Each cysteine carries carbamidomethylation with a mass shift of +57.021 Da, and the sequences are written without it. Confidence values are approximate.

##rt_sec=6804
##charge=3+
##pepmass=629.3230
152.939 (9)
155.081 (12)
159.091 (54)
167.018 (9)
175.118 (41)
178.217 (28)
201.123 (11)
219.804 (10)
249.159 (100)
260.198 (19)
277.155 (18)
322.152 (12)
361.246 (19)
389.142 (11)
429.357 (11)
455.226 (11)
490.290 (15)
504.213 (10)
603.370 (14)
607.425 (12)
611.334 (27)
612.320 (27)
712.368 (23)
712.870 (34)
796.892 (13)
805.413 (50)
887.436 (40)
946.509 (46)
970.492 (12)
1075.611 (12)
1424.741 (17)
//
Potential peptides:
- IYWSDFKEDVIETIK, 99%
Modifications: none
Elemental formula: C89H132N18O27
Calculated monoisotopic mass: 1884.9509 Da
Precursor mass error: -2.0 ppm
Cleavages seen: 8 of 14
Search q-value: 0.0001
Protein match: Low-density lipoprotein receptor-related protein 2 (LRP2, P98164)
Taxon: Homo sapiens
Neutral mass: 1884.947 Da
Fragment matches: 260.198 = y2, 361.246 = y3, 490.290 = y4, 603.370 = y5, 946.509 = y8, 611.334 = y10^2, 712.368 = y12^2, 805.413 = y13^2, 277.155 = b2, 796.892 = y13-NH3^2, 249.159 = a2, 159.091 = Imm-W, 712.870 = y12^2 M+1

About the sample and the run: The analysed material came from Homo sapiens. Experimental condition: material: retinal pigment epithelium, organelle-enriched fraction; clinical group: early AMD (Minnesota Grading System stage 2). Enzymatic digestion was performed using trypsin. Acquisition instrument: Orbitrap Fusion Lumos.